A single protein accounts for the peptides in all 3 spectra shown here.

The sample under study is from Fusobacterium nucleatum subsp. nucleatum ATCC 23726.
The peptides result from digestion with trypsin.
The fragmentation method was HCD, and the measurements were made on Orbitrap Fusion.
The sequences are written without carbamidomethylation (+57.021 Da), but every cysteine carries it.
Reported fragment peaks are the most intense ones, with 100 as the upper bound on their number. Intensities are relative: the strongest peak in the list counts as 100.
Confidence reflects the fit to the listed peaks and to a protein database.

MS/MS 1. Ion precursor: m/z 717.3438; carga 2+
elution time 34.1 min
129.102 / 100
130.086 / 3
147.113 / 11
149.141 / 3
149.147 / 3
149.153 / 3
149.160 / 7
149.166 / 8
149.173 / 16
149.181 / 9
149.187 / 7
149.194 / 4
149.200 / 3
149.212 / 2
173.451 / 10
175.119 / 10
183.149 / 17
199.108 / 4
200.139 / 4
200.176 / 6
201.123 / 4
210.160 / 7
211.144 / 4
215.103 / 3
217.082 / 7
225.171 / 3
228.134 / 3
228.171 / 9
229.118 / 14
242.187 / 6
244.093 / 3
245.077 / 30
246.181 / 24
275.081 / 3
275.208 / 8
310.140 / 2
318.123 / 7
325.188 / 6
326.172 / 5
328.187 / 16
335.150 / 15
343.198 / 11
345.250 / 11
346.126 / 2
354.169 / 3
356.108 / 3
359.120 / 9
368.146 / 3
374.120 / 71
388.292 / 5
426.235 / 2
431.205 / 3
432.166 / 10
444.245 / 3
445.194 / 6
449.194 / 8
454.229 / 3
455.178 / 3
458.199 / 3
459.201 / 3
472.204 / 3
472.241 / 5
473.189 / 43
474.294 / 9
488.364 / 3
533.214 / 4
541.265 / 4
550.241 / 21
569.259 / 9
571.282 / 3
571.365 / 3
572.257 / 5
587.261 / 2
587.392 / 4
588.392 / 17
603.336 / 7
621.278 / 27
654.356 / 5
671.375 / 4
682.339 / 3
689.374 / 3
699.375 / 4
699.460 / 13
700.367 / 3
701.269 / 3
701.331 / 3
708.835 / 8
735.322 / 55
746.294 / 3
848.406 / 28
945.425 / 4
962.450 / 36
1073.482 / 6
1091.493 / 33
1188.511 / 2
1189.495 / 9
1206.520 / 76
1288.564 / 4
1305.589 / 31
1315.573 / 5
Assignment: KVDENLNATNCR
Conf.: 99%
Annotated peaks: 175.119 is y1, 200.139 is int(NL-CO), 200.176 is a2, 210.160 is b2-H2O, 211.144 is b2-NH3, 215.103 is int(VD), 217.082 is int(DE-CO), 228.134 is int(NL), 228.171 is b2, 244.093 is int(EN), 245.077 is int(DE), 275.081 is int(NC), 318.123 is y2-NH3, 325.188 is b3-H2O, 326.172 is b3-NH3, 335.150 is y2, 343.198 is b3, 359.120 is int(DEN), 432.166 is y3-NH3, 444.245 is a4, 449.194 is y3, 454.229 is b4-H2O, 472.204 is int(DENL), 472.241 is b4, 533.214 is y4-NH3, 541.265 is b10-H2O++, 550.241 is y4, 569.259 is b5-NH3, 621.278 is y5, 671.375 is a6, 682.339 is b6-NH3, 699.375 is b6, 708.835 is precursor-NH3++, 735.322 is y6, 848.406 is y7, 945.425 is y8-NH3, 962.450 is y8, 1073.482 is y9-H2O, 1091.493 is y9, 1188.511 is y10-H2O, 1189.495 is y10-NH3, 1206.520 is y10, 1288.564 is y11-NH3, 1305.589 is y11

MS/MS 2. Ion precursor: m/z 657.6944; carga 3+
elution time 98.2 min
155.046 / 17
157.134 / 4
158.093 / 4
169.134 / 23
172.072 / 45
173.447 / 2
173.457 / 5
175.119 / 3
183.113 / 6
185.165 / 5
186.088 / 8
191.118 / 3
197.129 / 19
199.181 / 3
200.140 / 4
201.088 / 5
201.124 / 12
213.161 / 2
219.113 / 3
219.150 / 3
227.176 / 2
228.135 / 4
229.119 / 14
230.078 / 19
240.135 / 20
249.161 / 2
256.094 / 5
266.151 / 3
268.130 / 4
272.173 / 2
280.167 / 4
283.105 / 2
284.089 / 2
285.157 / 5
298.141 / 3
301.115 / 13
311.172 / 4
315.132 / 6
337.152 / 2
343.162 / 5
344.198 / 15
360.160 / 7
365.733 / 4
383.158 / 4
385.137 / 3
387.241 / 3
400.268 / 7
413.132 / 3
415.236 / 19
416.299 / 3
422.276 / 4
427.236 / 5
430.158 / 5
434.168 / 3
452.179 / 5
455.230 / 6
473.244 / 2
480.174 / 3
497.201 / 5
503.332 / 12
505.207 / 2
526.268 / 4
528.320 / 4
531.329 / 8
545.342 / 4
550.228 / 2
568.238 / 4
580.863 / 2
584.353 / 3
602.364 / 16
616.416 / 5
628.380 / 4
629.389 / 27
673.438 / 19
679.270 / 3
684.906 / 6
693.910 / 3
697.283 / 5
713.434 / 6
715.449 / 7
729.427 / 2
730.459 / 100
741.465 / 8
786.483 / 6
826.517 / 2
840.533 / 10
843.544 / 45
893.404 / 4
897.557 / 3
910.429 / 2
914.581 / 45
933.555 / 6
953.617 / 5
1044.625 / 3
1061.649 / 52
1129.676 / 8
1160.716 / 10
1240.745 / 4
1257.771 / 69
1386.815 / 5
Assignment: GNLDNAEPVFAIGGLSLRK
Conf.: 99%
Annotated peaks: 155.046 is b2-NH3, 158.093 is int(NA-CO), 169.134 is int(PV-CO), 172.072 is b2, 183.113 is int(LS-H2O), 186.088 is int(NA), 191.118 is int(FA-CO), 197.129 is int(PV), 200.140 is y3-NH3++, 201.088 is int(AE), 201.124 is int(LS), 219.113 is int(FA), 228.135 is int(NL), 229.119 is int(LD), 230.078 is int(DN), 268.130 is b3-NH3, 285.157 is b3, 298.141 is int(AEP), 301.115 is int(DNA), 315.132 is int(NAE), 343.162 is int(NLD), 344.198 is int(PVF), 365.733 is y7++, 383.158 is b4-NH3, 415.236 is int(PVFA), 416.299 is y3, 422.276 is y8++, 430.158 is int(DNAE), 473.244 is int(EPVF), 497.201 is b5-NH3, 503.332 is y4, 528.320 is int(PVFAI), 531.329 is y10++, 568.238 is b6-NH3, 580.863 is y11++, 616.416 is y5, 629.389 is y12++, 673.438 is y6, 684.906 is y13-H2O++, 693.910 is y13++, 697.283 is b7-NH3, 713.434 is y7-NH3, 729.427 is y14++, 730.459 is y7, 826.517 is y8-NH3, 843.544 is y8, 893.404 is b9-NH3, 897.557 is y9-NH3, 910.429 is b9, 914.581 is y9, 1044.625 is y10-NH3, 1061.649 is y10, 1160.716 is y11, 1240.745 is y12-NH3, 1257.771 is y12, 1386.815 is y13

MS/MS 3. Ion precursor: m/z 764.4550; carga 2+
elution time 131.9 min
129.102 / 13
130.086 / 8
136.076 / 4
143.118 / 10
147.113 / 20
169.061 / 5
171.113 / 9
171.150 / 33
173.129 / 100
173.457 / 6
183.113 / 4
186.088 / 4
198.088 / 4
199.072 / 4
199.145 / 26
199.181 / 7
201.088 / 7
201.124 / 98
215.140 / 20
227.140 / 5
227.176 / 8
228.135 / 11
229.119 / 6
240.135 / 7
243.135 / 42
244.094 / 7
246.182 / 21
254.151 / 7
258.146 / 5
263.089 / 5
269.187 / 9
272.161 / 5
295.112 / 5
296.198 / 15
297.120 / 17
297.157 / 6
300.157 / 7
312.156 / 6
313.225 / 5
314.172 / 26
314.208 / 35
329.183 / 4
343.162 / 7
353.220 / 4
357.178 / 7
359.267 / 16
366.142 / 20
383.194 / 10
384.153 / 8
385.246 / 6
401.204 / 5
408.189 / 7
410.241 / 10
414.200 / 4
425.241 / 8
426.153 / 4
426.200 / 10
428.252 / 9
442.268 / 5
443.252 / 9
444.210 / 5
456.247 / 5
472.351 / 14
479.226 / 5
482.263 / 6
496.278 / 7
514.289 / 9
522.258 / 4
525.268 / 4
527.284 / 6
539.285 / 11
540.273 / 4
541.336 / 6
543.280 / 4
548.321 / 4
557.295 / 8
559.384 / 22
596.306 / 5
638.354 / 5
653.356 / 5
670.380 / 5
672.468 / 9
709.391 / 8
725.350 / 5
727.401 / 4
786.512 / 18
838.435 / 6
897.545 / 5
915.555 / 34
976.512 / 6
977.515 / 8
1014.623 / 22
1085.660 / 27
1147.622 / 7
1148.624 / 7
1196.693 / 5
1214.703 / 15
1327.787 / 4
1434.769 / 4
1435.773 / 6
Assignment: SLLEAVENLSLIVK
Conf.: 99%
Annotated peaks: 129.102 is y1-H2O, 130.086 is y1-NH3, 143.118 is int(AV-CO), 147.113 is y1, 171.113 is int(AV), 173.129 is a2, 183.113 is b2-H2O, 199.181 is int(LL-CO), 201.088 is int(EA), 201.124 is b2, 215.140 is int(LE-CO), 227.176 is int(LL), 228.135 is int(NL), 229.119 is int(VE), 243.135 is int(LE), 244.094 is int(EN), 246.182 is y2, 296.198 is b3-H2O, 300.157 is int(EAV), 314.172 is int(LEA), 314.208 is b3, 343.162 is int(VEN), 357.178 is int(ENL), 359.267 is y3, 385.246 is y7-NH3++, 414.200 is int(AVEN), 425.241 is b4-H2O, 428.252 is int(NLSL), 443.252 is b4, 444.210 is int(ENLS), 456.247 is int(VENL), 472.351 is y4, 496.278 is b5-H2O, 514.289 is b5, 559.384 is y5, 672.468 is y6, 786.512 is y7, 838.435 is b8-H2O, 897.545 is y8-H2O, 915.555 is y8, 1014.623 is y9, 1085.660 is y10, 1196.693 is y11-H2O, 1214.703 is y11, 1327.787 is y12

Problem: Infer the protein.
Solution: CRISPR-associated regulatory protein, DevR family (cst2, D5RD29).

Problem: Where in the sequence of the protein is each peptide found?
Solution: KVDENLNATNCR (71-82), SLLEAVENLSLIVK (197-210), GNLDNAEPVFAIGGLSLRK (211-229).

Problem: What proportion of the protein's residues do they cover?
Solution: That is 45 of 300 residues, so 15%.